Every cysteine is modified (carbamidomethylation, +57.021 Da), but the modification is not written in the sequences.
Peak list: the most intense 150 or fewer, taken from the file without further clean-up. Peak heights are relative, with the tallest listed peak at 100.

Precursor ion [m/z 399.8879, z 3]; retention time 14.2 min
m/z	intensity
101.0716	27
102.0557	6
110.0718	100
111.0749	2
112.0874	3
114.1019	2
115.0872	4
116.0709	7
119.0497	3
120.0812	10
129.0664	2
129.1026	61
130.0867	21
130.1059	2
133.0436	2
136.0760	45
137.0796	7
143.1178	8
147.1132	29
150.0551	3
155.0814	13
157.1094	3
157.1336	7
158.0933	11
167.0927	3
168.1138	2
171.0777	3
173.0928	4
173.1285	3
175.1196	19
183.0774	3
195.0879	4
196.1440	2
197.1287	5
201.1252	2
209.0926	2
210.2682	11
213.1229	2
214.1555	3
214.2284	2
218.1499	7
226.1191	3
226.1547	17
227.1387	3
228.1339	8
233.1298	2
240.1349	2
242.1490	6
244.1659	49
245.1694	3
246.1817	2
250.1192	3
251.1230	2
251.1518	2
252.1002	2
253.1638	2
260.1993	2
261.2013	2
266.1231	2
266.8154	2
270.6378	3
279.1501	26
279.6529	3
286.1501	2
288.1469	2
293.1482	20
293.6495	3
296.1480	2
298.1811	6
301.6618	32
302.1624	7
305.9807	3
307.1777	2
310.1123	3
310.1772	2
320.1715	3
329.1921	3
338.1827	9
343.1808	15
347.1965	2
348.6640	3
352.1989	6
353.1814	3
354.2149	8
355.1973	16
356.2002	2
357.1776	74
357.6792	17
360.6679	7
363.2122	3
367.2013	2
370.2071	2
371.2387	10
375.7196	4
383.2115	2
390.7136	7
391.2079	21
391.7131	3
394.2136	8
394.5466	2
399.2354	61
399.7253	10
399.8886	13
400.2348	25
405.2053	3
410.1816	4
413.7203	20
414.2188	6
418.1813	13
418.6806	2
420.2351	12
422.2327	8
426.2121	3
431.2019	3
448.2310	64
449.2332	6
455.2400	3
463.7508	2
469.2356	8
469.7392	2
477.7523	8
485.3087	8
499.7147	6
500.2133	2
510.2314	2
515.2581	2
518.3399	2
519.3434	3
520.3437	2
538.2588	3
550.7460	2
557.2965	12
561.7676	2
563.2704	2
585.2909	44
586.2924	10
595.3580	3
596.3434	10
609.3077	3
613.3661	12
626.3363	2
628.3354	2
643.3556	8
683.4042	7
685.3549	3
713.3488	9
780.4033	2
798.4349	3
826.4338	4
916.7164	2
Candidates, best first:
#1 RYAGHQIQPK	99%
Mods: none; Theoretical neutral mass: 1196.6414 Da; Share of listed intensity explained: 62%; Cleavages seen: 8 of 9; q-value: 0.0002; Protein: DUF4132 domain-containing protein (CD630_03400, Q18D80); Taxon: Clostridioides difficile; Neutral mass: 1196.642 Da; Order taken from the database: R1-Y2
Labelled peaks: imm. Q 101.07, imm. H 110.07, imm. H isotope 111.07, imm. R-NH3 112.09, internal-AG 129.07, y1-H2O 129.10, y1-NH3 130.09, y1-H2O isotope 130.11, imm. Y 136.08, imm. Y isotope 137.08, y1 147.11, internal-GH-CO 167.09, internal-GH 195.09, internal-QI-CO 214.16, internal-QP 226.12, y2-H2O 226.15, y2-NH3 227.14, internal-QI 242.15, y2 244.17, y2 isotope 245.17, internal-HQ 266.12, b5^2 293.15, b5^2 isotope 293.65, b2 320.17, b6-NH3^2 348.66, y3-H2O 354.21, y3-NH3 355.20, y3-NH3 isotope 356.20, b6^2 357.18, b6^2 isotope 357.68, a3 363.21, y6-NH3^2 367.20, internal-QIQ 370.21, y6^2 375.72, b3 391.21, parent-NH3^3 394.21, parent-NH3^3 isotope 394.55, parent^3 399.89, b7-NH3^2 405.21, b7^2 413.72, b7^2 isotope 414.22, a4 420.24, b4-NH3 431.20, b4 448.23, b4 isotope 449.23, b8-NH3^2 469.24, b8-NH3^2 isotope 469.74, b8^2 477.75, y4 485.31, a5 557.30, b5 585.29, b5 isotope 586.29, y5-NH3 596.34, y5 613.37, a6 685.35, b6 713.35, a7 798.43, b7 826.43

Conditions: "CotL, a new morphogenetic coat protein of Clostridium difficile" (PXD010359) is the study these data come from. Sample from Clostridioides difficile 630. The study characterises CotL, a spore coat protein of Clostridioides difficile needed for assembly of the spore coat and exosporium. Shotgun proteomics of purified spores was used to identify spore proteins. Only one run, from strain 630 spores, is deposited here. For digestion, trypsin was used. Measured on Q Exactive HF (HCD).